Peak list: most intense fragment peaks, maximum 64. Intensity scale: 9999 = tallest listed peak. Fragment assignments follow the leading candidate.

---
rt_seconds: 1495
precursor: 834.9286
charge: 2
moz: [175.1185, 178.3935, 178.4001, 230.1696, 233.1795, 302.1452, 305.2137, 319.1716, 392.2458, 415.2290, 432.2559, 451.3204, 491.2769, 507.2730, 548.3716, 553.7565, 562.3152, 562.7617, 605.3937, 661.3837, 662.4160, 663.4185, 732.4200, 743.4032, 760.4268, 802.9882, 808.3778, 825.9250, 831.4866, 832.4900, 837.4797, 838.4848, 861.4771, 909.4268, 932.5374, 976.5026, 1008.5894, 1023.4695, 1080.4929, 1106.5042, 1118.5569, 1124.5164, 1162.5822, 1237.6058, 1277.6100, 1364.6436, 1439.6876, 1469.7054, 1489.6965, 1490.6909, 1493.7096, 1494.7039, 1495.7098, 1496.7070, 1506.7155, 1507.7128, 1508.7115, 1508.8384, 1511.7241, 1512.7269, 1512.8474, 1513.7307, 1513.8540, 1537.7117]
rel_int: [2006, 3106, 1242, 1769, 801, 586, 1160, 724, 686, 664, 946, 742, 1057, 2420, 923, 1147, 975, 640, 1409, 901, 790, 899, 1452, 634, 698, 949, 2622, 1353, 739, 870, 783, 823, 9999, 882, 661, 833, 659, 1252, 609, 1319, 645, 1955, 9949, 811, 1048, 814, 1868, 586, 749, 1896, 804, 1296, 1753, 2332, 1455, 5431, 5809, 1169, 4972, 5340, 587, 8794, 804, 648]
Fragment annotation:
ion	m/z
y1	175.1185
y3	319.1716
y4	432.2559
y7	760.4268
y8	861.4771
y9	976.5026
y10	1162.5822
y11	1277.6100
b1	392.2458
b2	507.2730
b4	808.3778
b5	909.4268
b6	1023.4695
b7	1124.5164
b8	1237.6058
y3-NH3	302.1452
y4-NH3	415.2290
y7-NH3	743.4032
b7-H2O	1106.5042
precursor-H2O 2+	825.9250
intact tag	305.2137
Likeliest peptide: (tmtpro)-SDWDTNTIIGSR
Assignment confidence: very strong
Modifications: a TMTpro tag on the N-terminus
Calculated monoisotopic mass: 1667.8440 Da
Matched intensity: 37%
Bond coverage: 10 of 11
Protein match: Multiprotein-bridging factor 1 (MBF1, O14467)
Species: Saccharomyces cerevisiae
Observed mass: 1667.843 Da

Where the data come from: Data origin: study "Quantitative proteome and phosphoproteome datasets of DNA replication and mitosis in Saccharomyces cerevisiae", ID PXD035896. The sample is from Saccharomyces cerevisiae. The digesting enzyme was trypsin. Precursor fragmentation: HCD.